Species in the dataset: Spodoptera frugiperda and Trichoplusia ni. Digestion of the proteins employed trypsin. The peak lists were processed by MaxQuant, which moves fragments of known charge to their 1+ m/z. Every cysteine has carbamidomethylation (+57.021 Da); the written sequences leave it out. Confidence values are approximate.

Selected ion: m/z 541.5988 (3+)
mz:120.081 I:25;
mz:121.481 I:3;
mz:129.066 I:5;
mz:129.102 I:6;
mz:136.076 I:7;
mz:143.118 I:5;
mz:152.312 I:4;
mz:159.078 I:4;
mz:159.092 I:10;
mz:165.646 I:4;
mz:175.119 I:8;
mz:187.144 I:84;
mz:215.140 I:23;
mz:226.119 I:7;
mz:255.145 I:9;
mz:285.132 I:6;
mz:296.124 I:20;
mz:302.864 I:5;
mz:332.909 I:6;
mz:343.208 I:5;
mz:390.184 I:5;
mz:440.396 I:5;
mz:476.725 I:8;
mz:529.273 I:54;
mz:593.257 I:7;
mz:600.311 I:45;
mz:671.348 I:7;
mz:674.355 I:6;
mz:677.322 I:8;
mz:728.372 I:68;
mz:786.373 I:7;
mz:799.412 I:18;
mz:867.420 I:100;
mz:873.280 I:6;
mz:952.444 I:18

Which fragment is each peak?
[(175.119, "y1 +R"), (343.208, "y3 +AP"), (529.273, "y5 +GE"), (600.311, "y6 +A"), (671.348, "y7 +A"), (728.372, "y8 +G"), (799.412, "y9 +A"), (677.322, "b6"), (952.444, "b9 +FAG"), (476.725, "b9^2"), (255.145, "y2-17"), (129.066, "int(AG)"), (226.119, "int(PQ)"), (120.081, "F immonium"), (159.092, "W immonium")]

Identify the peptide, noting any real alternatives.
* WGHAPQFAGAAGEAPR - 99%